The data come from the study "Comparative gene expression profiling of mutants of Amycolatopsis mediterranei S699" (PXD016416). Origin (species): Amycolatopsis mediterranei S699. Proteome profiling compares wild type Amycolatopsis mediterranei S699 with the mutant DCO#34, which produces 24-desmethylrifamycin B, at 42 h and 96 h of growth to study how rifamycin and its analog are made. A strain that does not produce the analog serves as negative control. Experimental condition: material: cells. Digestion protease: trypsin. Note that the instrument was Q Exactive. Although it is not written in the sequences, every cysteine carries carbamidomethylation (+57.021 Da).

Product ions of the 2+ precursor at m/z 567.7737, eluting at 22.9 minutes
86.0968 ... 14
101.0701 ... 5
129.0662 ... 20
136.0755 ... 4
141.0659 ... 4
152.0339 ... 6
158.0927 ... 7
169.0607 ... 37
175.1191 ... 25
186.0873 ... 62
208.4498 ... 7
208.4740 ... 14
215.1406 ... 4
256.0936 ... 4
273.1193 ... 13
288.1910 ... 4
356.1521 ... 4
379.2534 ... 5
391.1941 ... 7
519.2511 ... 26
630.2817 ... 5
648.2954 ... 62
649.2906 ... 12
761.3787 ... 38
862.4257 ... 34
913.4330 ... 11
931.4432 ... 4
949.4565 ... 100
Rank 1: GQSTLEQTDR - 99%
Modifications: none
Chemical formula: C44H75N15O20
Theoretical neutral mass: 1133.5313 Da
Precursor mass error: +1.4 ppm
Cleavages seen: 7 of 9
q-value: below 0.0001
Organism: Amycolatopsis mediterranei
Fragment annotation:
86.0968 Imm-L/I
101.0701 Imm-Q
158.0927 a2
169.0607 b2-NH3
175.1191 y1
186.0873 b2
215.1406 internal TL
256.0936 b3-NH3
273.1193 b3
356.1521 b4-H2O
391.1941 y3
519.2511 y4
630.2817 y5-H2O
648.2954 y5
761.3787 y6
862.4257 y7
931.4432 y8-H2O
949.4565 y8